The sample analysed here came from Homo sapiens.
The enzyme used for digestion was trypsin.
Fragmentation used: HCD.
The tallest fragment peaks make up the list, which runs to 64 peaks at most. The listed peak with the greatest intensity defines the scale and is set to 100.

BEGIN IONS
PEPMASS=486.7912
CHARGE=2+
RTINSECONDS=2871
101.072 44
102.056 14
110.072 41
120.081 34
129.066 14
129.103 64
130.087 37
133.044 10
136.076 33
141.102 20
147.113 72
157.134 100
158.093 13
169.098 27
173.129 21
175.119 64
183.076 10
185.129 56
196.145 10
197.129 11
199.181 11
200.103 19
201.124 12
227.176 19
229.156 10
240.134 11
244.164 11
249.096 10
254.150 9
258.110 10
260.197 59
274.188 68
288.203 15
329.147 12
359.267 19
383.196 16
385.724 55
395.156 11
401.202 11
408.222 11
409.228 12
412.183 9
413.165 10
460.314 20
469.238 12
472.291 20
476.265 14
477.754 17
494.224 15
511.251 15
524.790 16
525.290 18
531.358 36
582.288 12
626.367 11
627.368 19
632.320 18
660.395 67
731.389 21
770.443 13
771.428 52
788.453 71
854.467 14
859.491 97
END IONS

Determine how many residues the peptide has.
9 amino acid residues.

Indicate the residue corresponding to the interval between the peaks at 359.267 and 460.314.
For a gap of 101.047, the match is threonine (T), with residue mass 101.048.

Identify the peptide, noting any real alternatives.
IAQEATVLK - near certain

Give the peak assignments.
ion	m/z
y1	147.113
y2	260.197
y3	359.267
y4	460.314
y6	660.395
y7	788.453
y8	859.491
b2	185.129
y1-H2O	129.103
y1-NH3	130.087
y7-H2O	770.443
y7-NH3	771.428
y7-H2O(2+)	385.724
a2	157.134
internal TV-CO	173.129
internal AQ	200.103
internal TV	201.124
internal QE	258.110
internal AQE	329.147
internal EATV	401.202
imm(Q)	101.072
imm(E)	102.056

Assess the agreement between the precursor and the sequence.
By calculation the m/z is 486.7898, which means an error of +2.8 ppm.

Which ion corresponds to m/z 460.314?
Identity of m/z 460.314: y4 - the last 4 residues (TVLK), charge 1+.

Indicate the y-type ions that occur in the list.
y1, y2, y3, y4, y6, y7 and y8.